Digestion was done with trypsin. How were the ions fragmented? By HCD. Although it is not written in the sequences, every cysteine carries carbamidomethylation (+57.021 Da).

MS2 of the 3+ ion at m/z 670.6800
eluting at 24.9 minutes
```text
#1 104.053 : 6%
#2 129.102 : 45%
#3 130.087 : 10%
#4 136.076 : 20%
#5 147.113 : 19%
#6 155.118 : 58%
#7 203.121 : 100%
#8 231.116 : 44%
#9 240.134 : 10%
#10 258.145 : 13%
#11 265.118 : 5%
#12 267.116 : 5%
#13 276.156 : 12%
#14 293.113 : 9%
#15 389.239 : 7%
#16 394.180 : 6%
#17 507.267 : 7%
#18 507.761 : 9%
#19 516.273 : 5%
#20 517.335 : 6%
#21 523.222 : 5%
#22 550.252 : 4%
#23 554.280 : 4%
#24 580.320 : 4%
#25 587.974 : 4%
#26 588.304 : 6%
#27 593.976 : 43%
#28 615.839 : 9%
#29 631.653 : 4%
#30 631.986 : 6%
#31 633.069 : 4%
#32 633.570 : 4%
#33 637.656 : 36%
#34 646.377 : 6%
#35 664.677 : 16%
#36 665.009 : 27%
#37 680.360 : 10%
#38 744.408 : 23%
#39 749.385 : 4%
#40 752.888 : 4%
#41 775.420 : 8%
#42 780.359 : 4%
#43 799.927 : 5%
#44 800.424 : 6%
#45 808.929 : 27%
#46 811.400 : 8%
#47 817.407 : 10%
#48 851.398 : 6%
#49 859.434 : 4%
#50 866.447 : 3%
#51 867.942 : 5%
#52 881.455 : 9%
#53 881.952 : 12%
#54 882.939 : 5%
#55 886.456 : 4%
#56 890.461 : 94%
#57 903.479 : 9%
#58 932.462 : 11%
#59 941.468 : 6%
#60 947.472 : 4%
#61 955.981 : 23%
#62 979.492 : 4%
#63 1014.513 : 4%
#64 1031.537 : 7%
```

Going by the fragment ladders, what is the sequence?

Precursor (3+) at m/z 670.6800: neutral mass 2009.018 Da.

y ladder, read from the C-terminal end, beginning with water plus a proton (19.018):
y1 147.113: +128.095 = K
y2 276.156: +129.043 = E
y3 389.239: +113.083 = L/I
y4 517.335: +128.096 = K
y5 646.377: +129.042 = E
y6 775.420: +129.043 = E
y7 903.479: +128.059 = Q
y8 1031.537: +128.058 = Q
MH+ minus the last y ion: 978.49 = residues left unassigned

From a start of one proton (1.007), the b ions read from the N-terminal end:
b2 231.116: +230.109 = a gap (could be E + T, or M + V, in either order)
b3 394.180: +163.064 = Y
b4 523.222: +129.042 = E
b6 780.359: +257.137 = a gap (could be E + K, or R + T, in either order)
b7 851.398: +71.039 = A
b8 979.492: +128.094 = K

Combined: <230.109>YE<257.137>AKQQEEKLEK. These steps give only the mass of each gap. L is written for L/I.

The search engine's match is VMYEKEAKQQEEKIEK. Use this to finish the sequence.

Gap 230.109 -> VM (230.109)
Gap 257.137 -> KE (257.138)
The whole peptide comes to 2009.014 Da, against 2009.018 measured.

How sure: 0.99
Fragment annotation: 104.05 -> imm. M, 129.10 -> y1-H2O, 130.09 -> y1-NH3, 136.08 -> imm. Y, 147.11 -> y1, 203.12 -> a2, 231.12 -> b2, 258.15 -> y2-H2O, 265.12 -> internal YE-CO, 276.16 -> y2, 293.11 -> internal YE, 389.24 -> y3, 394.18 -> b3, 507.27 -> y8-H2O²⁺, 507.76 -> y8-NH3²⁺, 516.27 -> y8²⁺, 517.34 -> y4, 523.22 -> b4, 550.25 -> internal YEKE, 554.28 -> b9²⁺, 580.32 -> y9²⁺, 593.98 -> y14³⁺, 615.84 -> y10²⁺, 637.66 -> y15³⁺, 646.38 -> y5, 664.68 -> parent-H2O³⁺, 665.01 -> parent-NH3³⁺, 680.36 -> y11²⁺, 744.41 -> y12²⁺, 775.42 -> y6, 780.36 -> b6, 799.93 -> y13-H2O²⁺, 800.42 -> y13-H2O²⁺ iso1, 808.93 -> y13²⁺, 811.40 -> b13²⁺, 851.40 -> b7, 859.43 -> b14-NH3²⁺, 867.94 -> b14²⁺, 881.46 -> y14-H2O²⁺, 881.95 -> y14-NH3²⁺, 886.46 -> y7-NH3, 890.46 -> y14²⁺, 903.48 -> y7, 932.46 -> b15²⁺, 947.47 -> y15-NH3²⁺, 955.98 -> y15²⁺, 979.49 -> b8, 1014.51 -> y8-NH3, 1031.54 -> y8